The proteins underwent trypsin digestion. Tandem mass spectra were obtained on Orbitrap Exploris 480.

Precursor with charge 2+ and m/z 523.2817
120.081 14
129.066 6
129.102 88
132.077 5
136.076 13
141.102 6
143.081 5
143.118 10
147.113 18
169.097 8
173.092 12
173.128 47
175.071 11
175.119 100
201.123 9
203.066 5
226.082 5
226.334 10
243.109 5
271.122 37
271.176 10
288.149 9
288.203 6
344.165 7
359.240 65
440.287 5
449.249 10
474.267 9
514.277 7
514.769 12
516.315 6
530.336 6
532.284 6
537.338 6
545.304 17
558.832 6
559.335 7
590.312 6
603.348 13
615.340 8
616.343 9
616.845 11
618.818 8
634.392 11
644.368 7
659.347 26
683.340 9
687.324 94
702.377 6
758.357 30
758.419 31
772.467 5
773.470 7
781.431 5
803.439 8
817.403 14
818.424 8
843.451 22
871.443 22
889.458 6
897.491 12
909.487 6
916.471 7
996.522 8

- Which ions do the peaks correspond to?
  175.119 -> y1 +R | 288.203 -> y2 +L | 359.240 -> y3 +A | 474.267 -> y4 +D | 545.304 -> y5 +A | 659.347 -> y6 +N | 758.419 -> y7 +V | 288.149 -> b2 +MR | 687.324 -> b6 | 344.165 -> b6++ | 758.357 -> b7 +A | 871.443 -> b8 +L | 271.176 -> y2-NH3 | 897.491 -> y8-NH3 | 449.249 -> y8-NH3++ | 271.122 -> b2-NH3 | 843.451 -> a8 | 514.277 -> parent-H2O++ | 514.769 -> parent-NH3++

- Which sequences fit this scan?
  MRVNADALR
Est. probability: 99%

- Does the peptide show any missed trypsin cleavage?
  1, C-terminal to R2.

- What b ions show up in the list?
  b2, b6, b7 and b8.

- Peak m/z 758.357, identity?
  m/z 758.357 is identified as b7, representing the first 7 residues (MRVNADA), charge 1+.